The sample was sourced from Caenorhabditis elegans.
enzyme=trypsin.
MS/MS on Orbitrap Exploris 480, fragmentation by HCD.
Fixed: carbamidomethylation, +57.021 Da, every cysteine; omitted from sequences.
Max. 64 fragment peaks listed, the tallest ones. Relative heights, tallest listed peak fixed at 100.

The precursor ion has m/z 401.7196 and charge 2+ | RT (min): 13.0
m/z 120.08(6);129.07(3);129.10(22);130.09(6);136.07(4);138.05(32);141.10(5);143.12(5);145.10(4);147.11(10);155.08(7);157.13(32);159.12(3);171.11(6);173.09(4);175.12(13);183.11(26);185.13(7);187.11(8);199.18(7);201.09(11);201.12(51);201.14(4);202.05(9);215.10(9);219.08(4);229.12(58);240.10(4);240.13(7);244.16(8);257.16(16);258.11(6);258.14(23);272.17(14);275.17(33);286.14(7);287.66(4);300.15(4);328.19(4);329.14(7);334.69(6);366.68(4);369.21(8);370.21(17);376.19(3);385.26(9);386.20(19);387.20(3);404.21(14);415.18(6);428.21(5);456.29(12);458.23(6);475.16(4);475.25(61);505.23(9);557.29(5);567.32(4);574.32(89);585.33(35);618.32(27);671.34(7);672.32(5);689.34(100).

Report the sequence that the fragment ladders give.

The precursor, m/z 401.7196 with charge state 2+, has neutral mass 801.425 Da.

For the y series, read from the C-terminus and start from water plus a proton (19.018):
y1 147.11: +128.09 = K
y2 275.17: +128.06 = Q
y3 404.21: +129.04 = E
y4 475.25: +71.04 = A
y5 574.32: +99.07 = V
y6 689.34: +115.02 = D
Last y -> MH+ (whole peptide): 113.09 = L/I

Starting from a proton (1.007), the b series reads from the N-terminus:
b2 229.12: +228.11 = a gap that may be D + L/I, or E + V, or M + P (this step gives no order)
b3 328.19: +99.07 = V

LDVAEQK matches; calculated mass 801.423 Da. Caveat: nothing in these steps tells L from I.

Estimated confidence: confident
Assigned peaks: y1-H2O = 129.10; y1-NH3 = 130.09; internal VA-CO = 143.12; y1 = 147.11; internal VA = 171.11; internal AE-CO = 173.09; internal DV-CO = 187.11; internal AE = 201.09; a2 = 201.12; internal DV = 215.10; b2 = 229.12; internal EQ-H2O = 240.10; y2-H2O = 257.16; internal EQ = 258.11; y2-NH3 = 258.14; y2 = 275.17; internal DVA = 286.14; y5(2+) = 287.66; internal VAE = 300.15; b3 = 328.19; internal AEQ = 329.14; y3-H2O = 386.20; y3 = 404.21; internal DVAE = 415.18; internal VAEQ = 428.21; y4-NH3 = 458.23; y4 = 475.25; y5-NH3 = 557.29; y5 = 574.32; y6-H2O = 671.34; y6-NH3 = 672.32; y6 = 689.34